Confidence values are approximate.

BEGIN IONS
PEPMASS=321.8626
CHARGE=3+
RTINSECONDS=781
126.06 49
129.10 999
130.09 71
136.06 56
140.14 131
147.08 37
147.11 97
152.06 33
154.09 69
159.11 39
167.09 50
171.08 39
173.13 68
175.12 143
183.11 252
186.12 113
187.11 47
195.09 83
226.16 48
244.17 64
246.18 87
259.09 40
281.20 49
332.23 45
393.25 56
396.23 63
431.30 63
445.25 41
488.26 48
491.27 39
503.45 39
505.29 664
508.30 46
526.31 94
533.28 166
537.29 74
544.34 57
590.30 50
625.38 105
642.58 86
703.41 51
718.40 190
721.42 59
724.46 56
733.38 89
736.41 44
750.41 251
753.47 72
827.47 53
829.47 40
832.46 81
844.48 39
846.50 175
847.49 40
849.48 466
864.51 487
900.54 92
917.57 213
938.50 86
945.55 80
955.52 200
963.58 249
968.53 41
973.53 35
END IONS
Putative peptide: [Gln->pyro-Glu]-QVKGHGKKV
Estimated probability: 0.99
PTMs: cyclisation to pyroglutamate on the N-terminus; Theoretical neutral mass: 962.5661 Da; Error: -0.2 ppm; Share of listed intensity explained: 29%; Backbone bonds with an ion: 7 of 8; Protein's organism: Homo sapiens; Precursor neutral mass: 962.566 Da; Order not shown by the fragments: Q1-V2
Peak annotations: a2 183.11 | y2 246.18 | b4 396.23 | y4 431.30 | a5 505.29 | b5 533.28 | b6 590.30 | y6 625.38 | b7 718.40 | y7 753.47 | b8-NH3 829.47 | b8 846.50 | parent 963.58

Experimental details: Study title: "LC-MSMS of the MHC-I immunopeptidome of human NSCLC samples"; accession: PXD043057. Taxon: Homo sapiens. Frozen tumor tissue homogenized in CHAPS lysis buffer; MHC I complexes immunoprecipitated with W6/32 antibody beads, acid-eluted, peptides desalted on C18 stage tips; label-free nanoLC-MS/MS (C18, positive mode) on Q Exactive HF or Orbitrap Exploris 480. The sample: material: lung tumor tissue; clinical group: non-small cell lung carcinoma; extract: MHC class I immunoprecipitation (W6/32), eluted peptides. Keep in mind that nobody digested this sample with a protease before measuring it.